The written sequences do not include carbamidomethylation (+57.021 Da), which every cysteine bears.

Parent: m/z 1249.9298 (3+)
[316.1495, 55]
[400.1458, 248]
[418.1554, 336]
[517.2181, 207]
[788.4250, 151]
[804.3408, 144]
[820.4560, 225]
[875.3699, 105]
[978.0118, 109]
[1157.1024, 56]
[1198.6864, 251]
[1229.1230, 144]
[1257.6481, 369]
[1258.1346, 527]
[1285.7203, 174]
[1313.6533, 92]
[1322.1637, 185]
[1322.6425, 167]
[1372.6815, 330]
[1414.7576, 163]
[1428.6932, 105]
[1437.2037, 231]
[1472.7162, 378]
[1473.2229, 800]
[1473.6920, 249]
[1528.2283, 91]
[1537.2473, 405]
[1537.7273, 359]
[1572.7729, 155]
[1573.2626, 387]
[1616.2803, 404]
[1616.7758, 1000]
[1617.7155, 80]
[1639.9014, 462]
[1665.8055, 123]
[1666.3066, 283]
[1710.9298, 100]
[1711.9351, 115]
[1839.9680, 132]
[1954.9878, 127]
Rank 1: NSSEVSAEAETEGGSSTAVDEAPKESPSLISALNVER
Estimated confidence: near certain, 99%
Other possibilities: none close
Formula: C153H251N43O66
Monoisotopic mass: 3746.7606 Da
Bonds covered: 20 of 36
Peak labels: 788.4250 y7+, 1198.6864 y11+, 1285.7203 y12+, 1414.7576 y13+, 1639.9014 y15+, 820.4560 y15++, 1710.9298 y16+, 1839.9680 y17+, 1954.9878 y18+, 978.0118 y18++, 1157.1024 y22++, 1229.1230 y24++, 1257.6481 y25++, 1322.1637 y26++, 1372.6815 y27++, 1437.2037 y28++, 1472.7162 y29++, 1537.2473 y30++, 1572.7729 y31++, 1665.8055 y33++, 418.1554 b4+, 517.2181 b5+, 804.3408 b8+, 875.3699 b9+, 1616.2803 b33++, 1313.6533 y26-NH3++, 1428.6932 y28-NH3++, 1528.2283 y30-H2O++, 400.1458 b4-H2O+, 316.1495 internal-SEV, 1473.2229 y29++ isotope, 1573.2626 y31++ isotope, 1616.7758 b33++ isotope, 1666.3066 y33++ isotope, 1711.9351 y16+ isotope

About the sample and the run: Sampled organism(s): Arabidopsis thaliana. Recorded for this sample: strain: Col-0; material: flower buds. Digestion: trypsin. Recorded on Q Exactive.